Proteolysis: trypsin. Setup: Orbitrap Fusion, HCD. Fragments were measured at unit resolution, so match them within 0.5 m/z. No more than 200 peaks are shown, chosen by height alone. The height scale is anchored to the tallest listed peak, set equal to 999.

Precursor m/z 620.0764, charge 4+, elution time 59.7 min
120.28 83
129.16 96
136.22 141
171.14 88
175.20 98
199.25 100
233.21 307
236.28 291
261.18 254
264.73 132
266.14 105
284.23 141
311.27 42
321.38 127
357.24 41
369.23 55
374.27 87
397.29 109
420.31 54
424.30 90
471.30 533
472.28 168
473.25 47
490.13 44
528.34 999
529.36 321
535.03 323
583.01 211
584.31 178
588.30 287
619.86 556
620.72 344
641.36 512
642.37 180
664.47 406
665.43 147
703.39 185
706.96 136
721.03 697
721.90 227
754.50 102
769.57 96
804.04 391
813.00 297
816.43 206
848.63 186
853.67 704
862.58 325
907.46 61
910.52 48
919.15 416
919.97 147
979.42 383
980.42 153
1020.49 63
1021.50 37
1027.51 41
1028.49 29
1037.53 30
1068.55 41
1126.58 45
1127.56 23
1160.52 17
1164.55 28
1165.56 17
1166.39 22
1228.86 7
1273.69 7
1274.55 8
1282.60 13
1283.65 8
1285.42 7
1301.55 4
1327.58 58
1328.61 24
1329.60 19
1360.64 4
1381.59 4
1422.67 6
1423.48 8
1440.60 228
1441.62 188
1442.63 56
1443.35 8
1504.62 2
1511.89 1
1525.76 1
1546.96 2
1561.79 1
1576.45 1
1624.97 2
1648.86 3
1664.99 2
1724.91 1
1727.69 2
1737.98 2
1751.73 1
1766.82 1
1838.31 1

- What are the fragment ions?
  y1 +R 175.20
y3 +QA 374.27
y4 +P 471.30
y4^2 236.28
y5 +G 528.34
y5^2 264.73
y6 +L 641.36
y6^2 321.38
y7 +L 754.50
y8 +V 853.67
y10 +PS 1037.53
b10 1027.51
b11 +H 1164.55
b11^2 583.01
b12 +Y 1327.58
b12^2 664.47
b13 +I 1440.60
b13^2 721.03
b14^2 +P 769.57
b15^2 +S 813.00
b16^2 +V 862.58
b17^2 +L 919.15
y3-NH3 357.24
b15-H2O^2 804.04
imm(Y) 136.22
y4 13C 472.28
y5 13C 529.36
y6 13C 642.37
b10 13C 1028.49
b11 13C 1165.56
b12 13C 1328.61
b13 13C 1441.62

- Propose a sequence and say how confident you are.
  SASTEATHEIHYIPSVLLGPQAR (prob. 99%)